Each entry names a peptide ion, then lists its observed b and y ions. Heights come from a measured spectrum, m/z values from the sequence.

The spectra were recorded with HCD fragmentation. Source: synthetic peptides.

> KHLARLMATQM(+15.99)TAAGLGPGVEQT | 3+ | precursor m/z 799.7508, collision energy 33
120.066 | 21 <y1>
248.124 | 30 <y2>
266.161 | 8 <b2>
377.167 | 12 <y3>
511.800 | 6 <b9²⁺>
575.829 | 16 <b10²⁺>
630.309 | 23 <y6>
649.347 | 15 <b11²⁺>
687.331 | 18 <y7>
699.871 | 23 <b12²⁺>
735.389 | 41 <b13²⁺>
770.908 | 30 <b14²⁺>
799.419 | 100 <b15²⁺>
800.415 | 23 <y8>
850.508 | 10 <b7>
855.961 | 57 <b16²⁺>
884.471 | 76 <b17²⁺>
921.545 | 11 <b8>
961.509 | 37 <b19²⁺>
1011.043 | 13 <b20²⁺>
1022.593 | 6 <b9>
1066.546 | 5 <y21²⁺>
1075.564 | 9 <b21²⁺>
1150.651 | 8 <b10>

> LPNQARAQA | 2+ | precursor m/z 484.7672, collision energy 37
211.144 | 5 <b2>
218.114 | 2 <y2>
289.151 | 1 <y3>
325.187 | 2 <b3>
428.225 | 42 <y8²⁺>
445.252 | 9 <y4>
516.289 | 29 <y5>
644.347 | 40 <y6>
758.390 | 100 <y7>
855.443 | 35 <y8>

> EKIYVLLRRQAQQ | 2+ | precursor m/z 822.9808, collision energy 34
147.076 | 37 <y1>
258.145 | 35 <b2>
275.135 | 12 <y2>
371.229 | 100 <b3>
534.292 | 21 <b4>
586.369 | 11 <b9²⁺>
630.332 | 37 <y5>
633.361 | 14 <b5>
650.398 | 12 <b10²⁺>
685.917 | 42 <b11²⁺>
694.412 | 56 <y11²⁺>
749.946 | 91 <b12²⁺>
758.460 | 67 <y12²⁺>
1111.669 | 16 <y9>
1274.733 | 18 <y10>

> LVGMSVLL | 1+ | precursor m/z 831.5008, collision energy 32
213.160 | 39 <b2>
245.186 | 35 <y2>
270.181 | 100 <b3>
401.222 | 18 <b4>
488.254 | 49 <b5>
587.322 | 30 <b6>
700.406 | 6 <b7>

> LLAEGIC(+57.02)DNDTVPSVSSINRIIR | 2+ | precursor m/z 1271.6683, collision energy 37
175.119 | 64 <y1>
227.175 | 27 <b2>
288.203 | 7 <y2>
298.213 | 12 <b3>
401.287 | 12 <y3>
427.255 | 6 <b4>
484.277 | 12 <b5>
597.361 | 11 <b6>
621.370 | 47 <y11²⁺>
670.904 | 8 <y12²⁺>
671.431 | 9 <y5>
721.428 | 100 <y13²⁺>
778.941 | 10 <y14²⁺>
835.963 | 91 <y15²⁺>
893.476 | 7 <y16²⁺>
958.579 | 8 <y8>
973.492 | 6 <y17²⁺>
1058.544 | 32 <y19²⁺>
1123.066 | 4 <y20²⁺>
1241.732 | 32 <y11>
1340.801 | 8 <y12>
1441.849 | 12 <y13>

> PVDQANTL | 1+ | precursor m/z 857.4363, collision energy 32
197.128 | 38 <b2>
233.150 | 8 <y2>
312.155 | 100 <b3>
347.193 | 5 <y3>
440.214 | 99 <b4>
511.251 | 90 <b5>
546.288 | 3 <y5>
625.294 | 37 <b6>
661.315 | 5 <y6>
726.342 | 19 <b7>

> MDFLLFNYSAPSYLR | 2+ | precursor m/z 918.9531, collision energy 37
175.119 | 24 <y1>
247.075 | 80 <b2>
288.203 | 5 <y2>
394.143 | 100 <b3>
451.266 | 5 <y3>
507.227 | 14 <b4>
538.298 | 3 <y4>
620.311 | 3 <b5>
635.351 | 49 <y5>
706.388 | 24 <y6>
793.420 | 58 <y7>
956.484 | 42 <y8>
1070.526 | 66 <y9>
1217.595 | 89 <y10>
1330.679 | 36 <y11>
1443.763 | 5 <y12>

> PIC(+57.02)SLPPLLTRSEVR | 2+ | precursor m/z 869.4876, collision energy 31
175.119 | 44 <y1>
211.144 | 22 <b2>
274.187 | 100 <y2>
371.175 | 33 <b3>
458.207 | 44 <b4>
571.291 | 11 <b5>
584.346 | 56 <y10²⁺>
764.419 | 22 <y13²⁺>
860.495 | 44 <y7>
1070.632 | 11 <y9>
1167.684 | 67 <y10>
1464.788 | 44 <b13>

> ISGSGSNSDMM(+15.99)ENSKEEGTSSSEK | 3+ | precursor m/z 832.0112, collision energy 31
147.113 | 38 <y1>
201.123 | 100 <b2>
258.145 | 31 <b3>
276.155 | 22 <y2>
345.177 | 11 <b4>
363.187 | 40 <y3>
402.198 | 8 <b5>
450.219 | 38 <y4>
537.251 | 51 <y5>
541.254 | 14 <y10²⁺>
584.770 | 12 <y11²⁺>
638.299 | 19 <y6>
641.792 | 12 <y12²⁺>
695.321 | 86 <y7>
706.313 | 17 <y13²⁺>
771.314 | 10 <b15²⁺>
779.831 | 24 <y14²⁺>
805.332 | 8 <b9>
824.363 | 65 <y8>
845.351 | 64 <y15²⁺>
902.864 | 54 <y16²⁺>
946.380 | 85 <y17²⁺>
953.406 | 92 <y9>
1003.402 | 64 <y18²⁺>
1046.918 | 29 <y19²⁺>
1066.423 | 17 <b21²⁺>
1075.428 | 60 <y20²⁺>
1081.501 | 29 <y10>
1109.939 | 11 <b22²⁺>
1118.944 | 29 <y21²⁺>
1147.455 | 76 <y22²⁺>
1168.533 | 42 <y11>
1190.971 | 100 <y23²⁺>
1282.576 | 33 <y12>
1411.618 | 25 <y13>
1558.654 | 14 <y14>
1689.694 | 10 <y15>